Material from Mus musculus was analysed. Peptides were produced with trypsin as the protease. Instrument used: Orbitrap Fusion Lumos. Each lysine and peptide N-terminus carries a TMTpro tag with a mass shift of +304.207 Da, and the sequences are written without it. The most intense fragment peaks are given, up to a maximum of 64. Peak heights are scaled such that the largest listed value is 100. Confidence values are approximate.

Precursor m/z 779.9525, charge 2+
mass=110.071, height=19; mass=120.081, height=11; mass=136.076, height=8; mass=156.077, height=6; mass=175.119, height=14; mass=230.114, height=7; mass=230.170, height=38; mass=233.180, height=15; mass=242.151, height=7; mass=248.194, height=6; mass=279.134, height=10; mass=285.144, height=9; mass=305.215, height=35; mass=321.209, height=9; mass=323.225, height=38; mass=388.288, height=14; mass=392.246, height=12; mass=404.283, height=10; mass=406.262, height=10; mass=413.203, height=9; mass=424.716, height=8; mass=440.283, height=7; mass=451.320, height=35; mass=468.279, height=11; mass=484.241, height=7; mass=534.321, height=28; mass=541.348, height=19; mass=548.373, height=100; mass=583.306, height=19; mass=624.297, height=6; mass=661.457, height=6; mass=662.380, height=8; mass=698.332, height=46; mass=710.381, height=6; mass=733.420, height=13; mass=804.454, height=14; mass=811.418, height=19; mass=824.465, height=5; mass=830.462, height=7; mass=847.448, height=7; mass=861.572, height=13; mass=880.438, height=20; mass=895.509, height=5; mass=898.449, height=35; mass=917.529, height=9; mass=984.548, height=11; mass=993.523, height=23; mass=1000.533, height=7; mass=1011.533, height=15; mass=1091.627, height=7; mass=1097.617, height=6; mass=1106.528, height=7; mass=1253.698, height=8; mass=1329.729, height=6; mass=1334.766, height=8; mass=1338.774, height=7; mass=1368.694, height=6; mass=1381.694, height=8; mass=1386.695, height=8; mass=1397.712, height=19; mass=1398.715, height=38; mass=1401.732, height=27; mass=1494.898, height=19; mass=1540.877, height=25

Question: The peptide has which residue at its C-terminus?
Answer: Lysine, symbol K.

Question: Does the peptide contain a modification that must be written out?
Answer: No, nothing to report.

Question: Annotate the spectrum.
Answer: y1 +K = 451.320, y2 +P = 548.373, y3 +L = 661.457, y5 +IS = 861.572, y7 +DD = 1091.627, b1 +Y = 468.279, b2 +D = 583.306, b3 +D = 698.332, b4 +I = 811.418, b5 +S = 898.449, b6 +L = 1011.533, b5-H2O = 880.438, b6-H2O = 993.523, a1 = 440.283, Imm-Y = 136.076, intact tag = 305.215

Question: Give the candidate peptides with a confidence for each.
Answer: YDDISLPK
How sure: 99%
Not ruled out: none close

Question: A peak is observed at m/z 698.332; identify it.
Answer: The peak at m/z 698.332 is the ion b3, which here means the first 3 residues (YDD), charge 1+.

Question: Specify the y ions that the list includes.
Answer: y1, y2, y3, y5 and y7.

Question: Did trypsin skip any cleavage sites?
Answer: No missed cleavages.

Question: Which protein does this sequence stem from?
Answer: Suppressor of tumorigenicity 7 protein (St7, Q99M96), residues 358 to 365; number of other genes with the same peptide: 1.